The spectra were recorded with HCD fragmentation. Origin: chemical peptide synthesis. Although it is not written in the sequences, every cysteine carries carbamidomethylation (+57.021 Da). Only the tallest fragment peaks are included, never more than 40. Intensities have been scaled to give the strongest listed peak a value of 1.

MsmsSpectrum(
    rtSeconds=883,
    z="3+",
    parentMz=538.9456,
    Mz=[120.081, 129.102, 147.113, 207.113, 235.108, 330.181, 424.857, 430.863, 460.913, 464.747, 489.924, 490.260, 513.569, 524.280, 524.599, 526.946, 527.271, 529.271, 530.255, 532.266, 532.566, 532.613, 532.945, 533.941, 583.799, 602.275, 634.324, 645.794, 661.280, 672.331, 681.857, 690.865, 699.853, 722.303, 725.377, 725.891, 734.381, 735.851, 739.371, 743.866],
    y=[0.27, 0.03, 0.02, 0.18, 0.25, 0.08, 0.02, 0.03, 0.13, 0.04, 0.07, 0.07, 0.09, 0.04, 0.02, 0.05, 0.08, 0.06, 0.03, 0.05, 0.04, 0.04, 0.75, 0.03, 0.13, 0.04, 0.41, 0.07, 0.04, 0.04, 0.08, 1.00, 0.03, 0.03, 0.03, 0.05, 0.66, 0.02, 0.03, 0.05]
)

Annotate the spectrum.
147.113 is y1, 672.331 is y6, 464.747 is y8^2+, 583.799 is y10^2+, 634.324 is y11^2+, 690.865 is y12^2+, 460.913 is y12^3+, 734.381 is y13^2+, 489.924 is y13^3+, 235.108 is b2, 129.102 is y1-H2O, 681.857 is y12-H2O^2+, 725.377 is y13-H2O^2+, 330.181 is b3-H2O, 207.113 is a2, 532.945 is parent-H2O^3+, 120.081 is imm(F), 490.260 is y13^3+ 13C

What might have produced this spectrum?
FSLTTHQKTHTGEK
Confidence: confident